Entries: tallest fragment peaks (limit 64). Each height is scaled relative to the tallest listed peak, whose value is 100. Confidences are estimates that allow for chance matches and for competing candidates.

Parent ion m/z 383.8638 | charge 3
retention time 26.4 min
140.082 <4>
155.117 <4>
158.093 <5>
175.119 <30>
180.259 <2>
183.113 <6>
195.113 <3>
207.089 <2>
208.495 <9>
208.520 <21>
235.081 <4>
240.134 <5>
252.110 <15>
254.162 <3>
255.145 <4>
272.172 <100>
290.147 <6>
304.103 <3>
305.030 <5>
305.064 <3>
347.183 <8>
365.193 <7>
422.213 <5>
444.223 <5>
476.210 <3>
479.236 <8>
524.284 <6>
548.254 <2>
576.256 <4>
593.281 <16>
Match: HNLGGNLGDPR (confidence 99%)
Chemical formula: C47H76N18O16
Calculated monoisotopic mass: 1148.5687 Da
Cleavages seen: 8 of 10
Protein match: Epithelial discoidin domain-containing receptor 1 (DDR1, Q08345)
Neutral mass: 1148.570 Da
Labelled peaks: 158.09 [y1-NH3] | 175.12 [y1] | 235.08 [b2-NH3] | 252.11 [b2] | 254.16 [y2-H2O] | 255.15 [y2-NH3] | 272.17 [y2] | 347.18 [b3-H2O] | 365.19 [b3] | 422.21 [b4] | 444.22 [y4] | 479.24 [b5] | 576.26 [b6-NH3] | 593.28 [b6]

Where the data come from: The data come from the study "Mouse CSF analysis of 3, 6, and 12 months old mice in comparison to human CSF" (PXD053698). The study's record names Homo sapiens and Mus musculus. 5 µl CSF digested with LysC/trypsin in deoxycholate buffer, reduced/alkylated, STAGE-tip C18 desalted; nanoLC C18 30 cm column, 200 min gradient, Q Exactive top-10 data-dependent acquisition, label-free quantification. Experimental condition: clinical group: no history of neurological disease; material: cerebrospinal fluid. Cleavage enzyme: trypsin. The spectra come from Q Exactive, and fragmentation was by HCD.